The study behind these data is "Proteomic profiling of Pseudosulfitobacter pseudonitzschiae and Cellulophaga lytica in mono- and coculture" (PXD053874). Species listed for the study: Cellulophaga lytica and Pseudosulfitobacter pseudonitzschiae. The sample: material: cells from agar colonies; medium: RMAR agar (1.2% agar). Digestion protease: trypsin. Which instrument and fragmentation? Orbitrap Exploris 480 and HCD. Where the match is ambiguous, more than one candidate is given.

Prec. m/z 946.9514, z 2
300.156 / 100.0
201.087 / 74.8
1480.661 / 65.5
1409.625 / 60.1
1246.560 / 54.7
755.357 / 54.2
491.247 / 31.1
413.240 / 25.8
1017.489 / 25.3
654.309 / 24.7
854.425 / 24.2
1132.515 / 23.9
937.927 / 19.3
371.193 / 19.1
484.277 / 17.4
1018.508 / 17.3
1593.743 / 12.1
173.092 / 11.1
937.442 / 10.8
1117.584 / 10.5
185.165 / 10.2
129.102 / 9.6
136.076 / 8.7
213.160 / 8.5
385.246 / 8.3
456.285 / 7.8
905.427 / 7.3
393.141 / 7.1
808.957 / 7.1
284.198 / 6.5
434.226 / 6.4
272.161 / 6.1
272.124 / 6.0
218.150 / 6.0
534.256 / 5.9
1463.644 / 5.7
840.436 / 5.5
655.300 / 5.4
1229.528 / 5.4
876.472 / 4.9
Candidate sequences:
#1 AEVIAYNDYVTYGSEAK | 0.99
Modified residues: none | Chemical formula: C85H125N19O30 | Calculated monoisotopic mass: 1891.8840 Da | Protein: Ribosome-binding ATPase YchF (ychF, F0RCS1) | Position in protein: 320-336 | Observed mass: 1891.888 Da
Ion assignments: y1-H2O at 129.102, imm. Y at 136.076, a2 at 173.092, internal VI-CO at 185.165, b2 at 201.087, internal VI at 213.160, y2 at 218.150, a3 at 272.161, internal VIA at 284.198, b3 at 300.156, a4 at 385.246, internal YND at 393.141, b4 at 413.240, y4 at 434.226, a5 at 456.285, b5 at 484.277, y5 at 491.247, y6 at 654.309, y7 at 755.357, y8 at 854.425, y9 at 1017.489, y10 at 1132.515, y11-NH3 at 1229.528, y11 at 1246.560, y12 at 1409.625, y13-NH3 at 1463.644, y13 at 1480.661, y14 at 1593.743